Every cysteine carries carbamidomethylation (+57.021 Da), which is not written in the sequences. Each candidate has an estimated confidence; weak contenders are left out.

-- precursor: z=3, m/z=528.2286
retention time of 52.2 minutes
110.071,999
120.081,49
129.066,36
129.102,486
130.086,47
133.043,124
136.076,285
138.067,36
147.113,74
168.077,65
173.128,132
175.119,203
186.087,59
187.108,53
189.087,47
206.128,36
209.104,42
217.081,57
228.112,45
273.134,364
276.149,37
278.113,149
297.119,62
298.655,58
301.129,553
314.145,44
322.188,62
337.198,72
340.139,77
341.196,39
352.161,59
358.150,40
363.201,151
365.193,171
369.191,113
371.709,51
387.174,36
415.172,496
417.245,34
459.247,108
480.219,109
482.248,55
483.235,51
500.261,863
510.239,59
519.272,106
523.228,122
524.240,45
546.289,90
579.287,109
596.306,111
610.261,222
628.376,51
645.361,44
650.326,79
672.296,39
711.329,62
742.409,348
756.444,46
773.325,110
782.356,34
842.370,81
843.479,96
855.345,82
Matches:
1) DVHQVACYSCTSR (99%)
Calculated mass: 1581.6664 Da
Mass error: -1.5 ppm
Protein: Kelch-like protein 22 (Klhl22, Q99JN2)
Location: 510-522
Observed mass: 1581.664 Da
Annotation:
- H immonium, 110.071
- C(cam) immonium, 133.043
- Y immonium, 136.076
- y1, 175.119
- a2, 187.108
- y5-NH3²⁺, 297.119
- b3, 352.161
- y3, 363.201
- internal-VHQ, 365.193
- b4, 480.219
- y4, 523.228
- b5, 579.287
- y5, 610.261
- b6, 650.326
- y6, 773.325

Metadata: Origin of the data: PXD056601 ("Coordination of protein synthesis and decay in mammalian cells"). Sample from Mus musculus. Protease used: trypsin. Setup: Orbitrap Exploris 480, HCD.